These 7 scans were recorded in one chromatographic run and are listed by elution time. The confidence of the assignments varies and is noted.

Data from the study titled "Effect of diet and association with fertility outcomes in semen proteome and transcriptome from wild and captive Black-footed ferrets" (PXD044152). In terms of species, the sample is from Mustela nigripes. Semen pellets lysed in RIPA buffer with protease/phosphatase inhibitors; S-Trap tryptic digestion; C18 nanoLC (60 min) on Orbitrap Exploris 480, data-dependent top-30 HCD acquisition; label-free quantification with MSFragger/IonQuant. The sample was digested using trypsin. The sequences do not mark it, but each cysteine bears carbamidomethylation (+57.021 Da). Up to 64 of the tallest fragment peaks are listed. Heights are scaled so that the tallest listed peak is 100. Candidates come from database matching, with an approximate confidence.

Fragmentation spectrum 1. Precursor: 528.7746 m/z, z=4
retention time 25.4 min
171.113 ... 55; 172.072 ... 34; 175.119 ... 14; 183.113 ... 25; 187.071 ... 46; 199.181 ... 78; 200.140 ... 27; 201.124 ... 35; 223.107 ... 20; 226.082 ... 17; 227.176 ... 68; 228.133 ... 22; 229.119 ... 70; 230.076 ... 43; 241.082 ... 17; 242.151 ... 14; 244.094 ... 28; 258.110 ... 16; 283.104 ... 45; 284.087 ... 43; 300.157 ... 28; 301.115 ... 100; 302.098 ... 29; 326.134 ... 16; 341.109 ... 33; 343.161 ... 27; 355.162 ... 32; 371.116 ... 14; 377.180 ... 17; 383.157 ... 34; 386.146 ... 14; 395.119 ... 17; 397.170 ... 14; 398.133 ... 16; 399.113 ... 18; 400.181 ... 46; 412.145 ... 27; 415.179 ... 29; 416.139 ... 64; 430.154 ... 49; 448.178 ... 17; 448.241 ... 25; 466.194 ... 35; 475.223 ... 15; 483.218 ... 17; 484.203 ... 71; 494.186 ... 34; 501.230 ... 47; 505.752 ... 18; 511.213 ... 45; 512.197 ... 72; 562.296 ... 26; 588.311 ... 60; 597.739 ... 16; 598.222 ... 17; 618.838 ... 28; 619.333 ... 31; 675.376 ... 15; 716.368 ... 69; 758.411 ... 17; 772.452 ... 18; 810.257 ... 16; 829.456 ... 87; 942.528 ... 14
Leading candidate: QFTPCQLLIDHANSPNKK with an M+1 precursor
Match probability: 0.90
Could also be: none close
Share of listed intensity explained: 7%; Bond coverage: 7 of 17; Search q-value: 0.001
Fragment annotation: b(3) = 377.180, y(8)++ = 448.241, y(9)++ = 505.752, y(10)++ = 562.296, y(11)++ = 618.838, y(12)++ = 675.376, y(7) = 758.411

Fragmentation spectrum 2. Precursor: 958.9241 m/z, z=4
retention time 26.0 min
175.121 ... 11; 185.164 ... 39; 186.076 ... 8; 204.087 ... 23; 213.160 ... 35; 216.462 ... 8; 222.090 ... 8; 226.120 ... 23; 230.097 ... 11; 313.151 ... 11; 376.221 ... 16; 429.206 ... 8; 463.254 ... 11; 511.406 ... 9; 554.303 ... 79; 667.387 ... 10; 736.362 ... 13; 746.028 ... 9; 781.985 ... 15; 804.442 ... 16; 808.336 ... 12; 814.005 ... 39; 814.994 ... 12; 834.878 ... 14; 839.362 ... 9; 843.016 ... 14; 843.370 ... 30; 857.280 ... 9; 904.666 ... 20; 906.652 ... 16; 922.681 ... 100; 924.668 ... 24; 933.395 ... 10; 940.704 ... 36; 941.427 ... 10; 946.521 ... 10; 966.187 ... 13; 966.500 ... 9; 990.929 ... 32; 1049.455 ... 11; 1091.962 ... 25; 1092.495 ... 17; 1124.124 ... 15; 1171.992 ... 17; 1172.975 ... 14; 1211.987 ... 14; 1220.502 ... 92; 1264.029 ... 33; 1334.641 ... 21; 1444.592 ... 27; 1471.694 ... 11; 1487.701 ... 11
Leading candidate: LVYSPQSGLTCVSPCSDGYCEHGGQCQHLPQGPR with an M+1 precursor
Match probability: 0.90
Could also be: none close
Share of listed intensity explained: 49%; Bond coverage: 13 of 33; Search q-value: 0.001
Fragment annotation: y(1) = 175.121, a(2) = 185.164, b(2) = 213.160, internal PQ = 226.120, internal SPQ = 313.151, b(3) = 376.221, b(4) = 463.254, y(5) = 554.303, y(6) = 667.387, y(7) = 804.442, y(21)+++ = 814.005, y(22)+++ = 843.016, y(17)++ = 990.929, y(19)++ = 1091.962, y(21)-NH3++ = 1211.987, y(21)++ = 1220.502, y(22)++ = 1264.029, y(12) = 1334.641, y(13) = 1471.694

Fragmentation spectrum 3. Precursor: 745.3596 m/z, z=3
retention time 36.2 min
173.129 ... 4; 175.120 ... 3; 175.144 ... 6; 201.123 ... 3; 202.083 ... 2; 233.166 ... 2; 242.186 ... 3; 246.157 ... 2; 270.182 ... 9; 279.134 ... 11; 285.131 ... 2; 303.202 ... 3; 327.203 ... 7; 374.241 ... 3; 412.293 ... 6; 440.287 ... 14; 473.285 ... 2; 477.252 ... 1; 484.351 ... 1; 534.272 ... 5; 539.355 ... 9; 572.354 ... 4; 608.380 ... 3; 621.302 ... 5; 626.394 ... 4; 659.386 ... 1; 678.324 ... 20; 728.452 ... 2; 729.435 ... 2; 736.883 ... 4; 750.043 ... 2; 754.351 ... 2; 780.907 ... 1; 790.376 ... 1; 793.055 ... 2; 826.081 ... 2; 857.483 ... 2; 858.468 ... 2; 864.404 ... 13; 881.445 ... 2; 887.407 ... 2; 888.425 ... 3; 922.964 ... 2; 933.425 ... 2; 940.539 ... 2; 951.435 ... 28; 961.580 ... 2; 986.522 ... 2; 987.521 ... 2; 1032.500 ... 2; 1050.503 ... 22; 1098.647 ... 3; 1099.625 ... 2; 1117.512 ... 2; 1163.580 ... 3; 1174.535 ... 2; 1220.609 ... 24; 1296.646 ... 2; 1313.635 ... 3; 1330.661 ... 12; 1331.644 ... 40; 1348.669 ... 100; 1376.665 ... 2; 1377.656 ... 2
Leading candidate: not identified

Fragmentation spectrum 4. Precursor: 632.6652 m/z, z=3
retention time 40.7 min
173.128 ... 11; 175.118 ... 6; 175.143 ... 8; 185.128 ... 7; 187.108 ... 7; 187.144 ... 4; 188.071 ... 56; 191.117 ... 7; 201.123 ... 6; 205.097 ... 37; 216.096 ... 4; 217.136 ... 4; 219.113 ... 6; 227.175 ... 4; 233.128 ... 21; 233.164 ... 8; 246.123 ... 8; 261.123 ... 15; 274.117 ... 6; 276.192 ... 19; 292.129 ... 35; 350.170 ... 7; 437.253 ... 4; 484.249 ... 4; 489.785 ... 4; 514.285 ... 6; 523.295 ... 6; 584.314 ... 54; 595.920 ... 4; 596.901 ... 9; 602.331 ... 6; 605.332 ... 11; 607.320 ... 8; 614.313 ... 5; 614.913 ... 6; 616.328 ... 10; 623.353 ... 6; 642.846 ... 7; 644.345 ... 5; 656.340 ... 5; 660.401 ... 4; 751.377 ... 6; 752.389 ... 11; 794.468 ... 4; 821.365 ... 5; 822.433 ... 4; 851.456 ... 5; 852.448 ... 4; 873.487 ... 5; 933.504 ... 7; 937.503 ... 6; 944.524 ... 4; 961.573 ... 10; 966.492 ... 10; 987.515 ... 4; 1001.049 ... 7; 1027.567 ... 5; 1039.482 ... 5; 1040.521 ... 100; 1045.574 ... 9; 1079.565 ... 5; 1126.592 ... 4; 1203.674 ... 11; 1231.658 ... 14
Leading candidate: AKRPGVYTATWPYLSW
Match probability: 0.90
Could also be: none close
Share of listed intensity explained: 22%; Bond coverage: 6 of 15; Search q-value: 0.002
Fragment annotation: y(1) = 205.097, y(2)-H2O = 274.117, y(2) = 292.129, b(8)++ = 437.253, b(10)-H2O++ = 514.285, b(10)++ = 523.295, b(11)-H2O++ = 607.320, b(11)++ = 616.328, b(12)-NH3++ = 656.340, b(8) = 873.487, b(9) = 944.524, b(10)-H2O = 1027.567, b(10) = 1045.574, b(11) = 1231.658

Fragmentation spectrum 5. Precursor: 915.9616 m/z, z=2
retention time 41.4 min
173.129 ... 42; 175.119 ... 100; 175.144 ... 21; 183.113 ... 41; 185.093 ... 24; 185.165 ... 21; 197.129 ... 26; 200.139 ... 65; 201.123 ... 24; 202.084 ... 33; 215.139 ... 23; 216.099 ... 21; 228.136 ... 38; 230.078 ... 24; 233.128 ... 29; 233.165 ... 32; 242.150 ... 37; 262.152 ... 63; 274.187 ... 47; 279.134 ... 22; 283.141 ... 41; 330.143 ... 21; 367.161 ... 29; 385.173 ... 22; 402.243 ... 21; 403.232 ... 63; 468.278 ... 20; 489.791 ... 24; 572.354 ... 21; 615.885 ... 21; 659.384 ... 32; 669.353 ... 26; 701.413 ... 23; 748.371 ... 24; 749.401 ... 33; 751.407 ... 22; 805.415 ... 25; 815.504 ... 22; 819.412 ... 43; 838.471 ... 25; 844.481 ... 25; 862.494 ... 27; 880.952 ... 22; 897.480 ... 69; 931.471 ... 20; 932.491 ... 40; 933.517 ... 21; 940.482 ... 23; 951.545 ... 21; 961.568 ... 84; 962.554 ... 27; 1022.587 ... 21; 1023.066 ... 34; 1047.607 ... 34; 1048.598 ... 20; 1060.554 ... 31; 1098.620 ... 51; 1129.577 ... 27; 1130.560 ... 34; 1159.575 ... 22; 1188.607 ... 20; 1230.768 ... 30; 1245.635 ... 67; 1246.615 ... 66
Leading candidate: EIDNLGQQLANSMLQR with an M+1 precursor
Match probability: 0.85
Could also be: another sequence or form (prob. 0.15)
Share of listed intensity explained: 16%; Bond coverage: 7 of 15; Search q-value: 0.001
Fragment annotation: y(1) = 175.119, a(2) = 215.139, y(6) = 748.371, y(7) = 819.412, y(8) = 932.491, y(9) = 1060.554, y(10) = 1188.607, y(11) = 1245.635

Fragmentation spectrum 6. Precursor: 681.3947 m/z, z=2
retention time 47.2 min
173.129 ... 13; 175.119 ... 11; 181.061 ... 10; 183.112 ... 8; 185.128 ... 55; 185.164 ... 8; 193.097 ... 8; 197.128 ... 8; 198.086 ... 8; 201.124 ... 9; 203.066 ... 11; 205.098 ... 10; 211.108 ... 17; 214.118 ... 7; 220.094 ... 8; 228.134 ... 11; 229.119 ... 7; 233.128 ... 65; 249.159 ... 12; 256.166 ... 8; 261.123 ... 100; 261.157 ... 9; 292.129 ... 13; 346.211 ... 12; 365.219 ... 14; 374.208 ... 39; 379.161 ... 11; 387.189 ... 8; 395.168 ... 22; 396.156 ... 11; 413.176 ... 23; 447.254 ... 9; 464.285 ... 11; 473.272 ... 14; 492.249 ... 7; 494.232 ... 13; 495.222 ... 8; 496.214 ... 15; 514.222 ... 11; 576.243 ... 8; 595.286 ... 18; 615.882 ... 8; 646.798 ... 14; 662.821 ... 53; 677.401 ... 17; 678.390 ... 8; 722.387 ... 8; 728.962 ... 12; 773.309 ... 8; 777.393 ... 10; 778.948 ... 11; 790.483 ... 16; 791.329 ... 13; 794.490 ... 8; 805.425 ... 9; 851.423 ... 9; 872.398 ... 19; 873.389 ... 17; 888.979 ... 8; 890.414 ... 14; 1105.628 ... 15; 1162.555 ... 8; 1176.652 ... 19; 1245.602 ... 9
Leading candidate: ALASDILNVVFAK with an M+1 precursor
Match probability: 0.99
Could also be: none close
Share of listed intensity explained: 18%; Bond coverage: 6 of 12; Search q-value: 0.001
Fragment annotation: b(2) = 185.128, y(2)-NH3 = 201.124, b(3) = 256.166, y(3) = 365.219, y(4)-NH3 = 447.254, y(4) = 464.285, y(6) = 677.401, y(7) = 790.483, y(10) = 1105.628, y(11) = 1176.652

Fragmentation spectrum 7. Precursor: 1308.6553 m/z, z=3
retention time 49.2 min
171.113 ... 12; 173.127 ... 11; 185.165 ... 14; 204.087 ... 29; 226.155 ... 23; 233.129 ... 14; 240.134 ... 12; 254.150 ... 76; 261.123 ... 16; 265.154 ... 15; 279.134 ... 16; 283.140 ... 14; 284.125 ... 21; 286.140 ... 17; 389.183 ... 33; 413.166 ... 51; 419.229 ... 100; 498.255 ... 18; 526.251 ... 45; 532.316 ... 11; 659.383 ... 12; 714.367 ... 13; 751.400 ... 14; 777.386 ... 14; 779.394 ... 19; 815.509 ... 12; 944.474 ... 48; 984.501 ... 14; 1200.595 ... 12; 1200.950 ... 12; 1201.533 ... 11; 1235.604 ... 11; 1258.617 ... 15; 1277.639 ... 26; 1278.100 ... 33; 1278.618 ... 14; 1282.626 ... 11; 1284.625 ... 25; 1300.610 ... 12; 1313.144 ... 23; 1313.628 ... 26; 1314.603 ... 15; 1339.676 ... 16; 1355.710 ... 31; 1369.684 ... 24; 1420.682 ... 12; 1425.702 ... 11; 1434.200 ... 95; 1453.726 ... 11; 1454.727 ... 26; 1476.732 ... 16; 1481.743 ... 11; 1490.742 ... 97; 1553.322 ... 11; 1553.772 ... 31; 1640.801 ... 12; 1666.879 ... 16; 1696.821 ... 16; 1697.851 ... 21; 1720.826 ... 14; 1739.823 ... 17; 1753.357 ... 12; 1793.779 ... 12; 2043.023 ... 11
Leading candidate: DVAVSELQAAYHAVVLSYGAEDHQALEIPGEELPGVF
Match probability: 0.90
Could also be: none close
Share of listed intensity explained: 54%; Bond coverage: 13 of 36; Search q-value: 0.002
Fragment annotation: internal VA = 171.113, internal PGV = 254.150, y(2) = 265.154, internal PGE = 284.125, b(3) = 286.140, internal PGEE = 413.166, y(4) = 419.229, internal PGEEL = 526.251, y(5) = 532.316, b(7) = 714.367, y(9) = 944.474, b(10) = 984.501, y(23)++ = 1235.604, b(12) = 1284.625, b(25)++ = 1313.144, b(26)++ = 1369.684, b(27)-NH3++ = 1425.702, b(27)++ = 1434.200, b(14) = 1454.727, y(14)-NH3 = 1481.743, b(28)++ = 1490.742, b(16) = 1666.879, b(32)++ = 1696.821, b(33)++ = 1753.357